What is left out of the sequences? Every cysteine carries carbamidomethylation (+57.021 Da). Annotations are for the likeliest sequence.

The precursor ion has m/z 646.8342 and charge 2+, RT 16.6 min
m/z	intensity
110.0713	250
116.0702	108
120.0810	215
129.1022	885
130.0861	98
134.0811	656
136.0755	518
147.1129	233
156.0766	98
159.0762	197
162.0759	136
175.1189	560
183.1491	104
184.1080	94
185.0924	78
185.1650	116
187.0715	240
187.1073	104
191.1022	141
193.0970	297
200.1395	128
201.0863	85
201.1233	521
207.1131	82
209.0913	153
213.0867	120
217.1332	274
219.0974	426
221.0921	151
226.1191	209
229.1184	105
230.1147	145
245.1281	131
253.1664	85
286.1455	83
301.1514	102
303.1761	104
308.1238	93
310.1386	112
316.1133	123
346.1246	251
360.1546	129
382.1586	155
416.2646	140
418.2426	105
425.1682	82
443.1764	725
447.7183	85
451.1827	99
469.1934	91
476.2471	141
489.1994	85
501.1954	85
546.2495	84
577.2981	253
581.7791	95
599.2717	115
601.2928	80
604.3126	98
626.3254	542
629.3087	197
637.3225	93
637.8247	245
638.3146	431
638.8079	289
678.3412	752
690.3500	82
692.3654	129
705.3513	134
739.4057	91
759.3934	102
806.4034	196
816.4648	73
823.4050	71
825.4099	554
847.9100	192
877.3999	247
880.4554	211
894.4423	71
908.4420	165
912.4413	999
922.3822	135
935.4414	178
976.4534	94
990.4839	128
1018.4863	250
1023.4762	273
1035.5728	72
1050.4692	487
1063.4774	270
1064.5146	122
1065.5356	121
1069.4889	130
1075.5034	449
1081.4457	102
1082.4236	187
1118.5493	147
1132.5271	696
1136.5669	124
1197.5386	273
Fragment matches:
175.1189,y(1)
303.1761,y(2)
416.2646,y(3)
692.3654,y(5)
908.4420,y(7)
1023.4762,y(8)
601.2928,b(5)
301.1514,b(5)++
877.3999,b(7)
990.4839,b(8)
1118.5493,b(9)
286.1455,y(2)-NH3
581.7791,y(9)-NH3++
253.1664,b(2)-NH3
637.8247,precursor-H2O++
638.3146,precursor-NH3++
120.0810,imm(F)
ID: LRDSEFELQR (99%)
Molecular formula: C55H89N17O19; Share of listed intensity explained: 15%; Bond coverage: 6 of 9; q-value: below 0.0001; Residues whose order the peaks leave open: L1-R2, S4-E5, F6-E7

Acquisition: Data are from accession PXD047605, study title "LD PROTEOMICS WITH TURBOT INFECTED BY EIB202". The sample derives from Scophthalmus maximus. Proteins were subjected to digestion with trypsin. How were the spectra acquired? On Q Exactive HF, using HCD.